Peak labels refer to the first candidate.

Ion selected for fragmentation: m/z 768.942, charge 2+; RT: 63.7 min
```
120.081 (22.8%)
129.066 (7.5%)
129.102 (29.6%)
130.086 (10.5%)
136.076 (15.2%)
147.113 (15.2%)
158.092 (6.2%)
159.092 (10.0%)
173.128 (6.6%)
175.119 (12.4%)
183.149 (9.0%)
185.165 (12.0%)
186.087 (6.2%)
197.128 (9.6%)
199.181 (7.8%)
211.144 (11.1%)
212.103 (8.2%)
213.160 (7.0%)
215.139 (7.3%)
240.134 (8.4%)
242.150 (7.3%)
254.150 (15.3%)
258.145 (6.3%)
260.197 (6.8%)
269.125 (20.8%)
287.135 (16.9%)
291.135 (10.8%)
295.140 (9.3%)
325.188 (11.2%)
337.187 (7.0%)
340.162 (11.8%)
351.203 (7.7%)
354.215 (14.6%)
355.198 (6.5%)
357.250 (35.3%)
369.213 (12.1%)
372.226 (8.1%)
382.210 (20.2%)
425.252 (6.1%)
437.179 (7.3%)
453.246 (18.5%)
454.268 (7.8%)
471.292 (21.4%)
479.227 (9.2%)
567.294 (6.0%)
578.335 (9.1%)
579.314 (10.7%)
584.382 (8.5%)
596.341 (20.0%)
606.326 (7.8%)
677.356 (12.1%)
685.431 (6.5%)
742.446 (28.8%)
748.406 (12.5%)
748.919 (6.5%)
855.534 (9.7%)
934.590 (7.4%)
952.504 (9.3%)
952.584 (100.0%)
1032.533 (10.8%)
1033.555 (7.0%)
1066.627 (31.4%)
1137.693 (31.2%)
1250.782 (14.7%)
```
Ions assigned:
129.066	b2
129.102	y1-H2O
130.086	y1-NH3
147.113	y1
158.092	a3
183.149	int PL-CO
186.087	b3
197.128	int TL-H2O
211.144	int PL
212.103	int NP
215.139	int TL
260.197	y2
269.125	b4-H2O
287.135	b4
325.188	int NPL
357.250	y3
369.213	int PLGT
382.210	b5-H2O
453.246	b6-H2O
454.268	y4-NH3
471.292	y4
567.294	b7-H2O
584.382	y5
596.341	int PLGTLN
685.431	y6
742.446	y7
855.534	y8
952.584	y9
1066.627	y10
Matches: {"GAGTLANPLGTLNPLK": "99%"}
Modified residues: none; Elemental formula: C68H117N19O21; Theoretical neutral mass: 1535.8671 Da; Matched intensity: 58%; Cleavages seen: 13 of 15; Protein's organism: Homo sapiens; Stretches of unproven order: G1-A2, L5-A6

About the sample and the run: The material is from Homo sapiens. Conditions of this sample: clinical group: histologically normal; time: fetal; material: gut; extract: basic reversed-phase peptide fractionation; method: basic reversed-phase fractionation, LTQ Orbitrap Elite; fraction: 02. Fragmentation | HCD.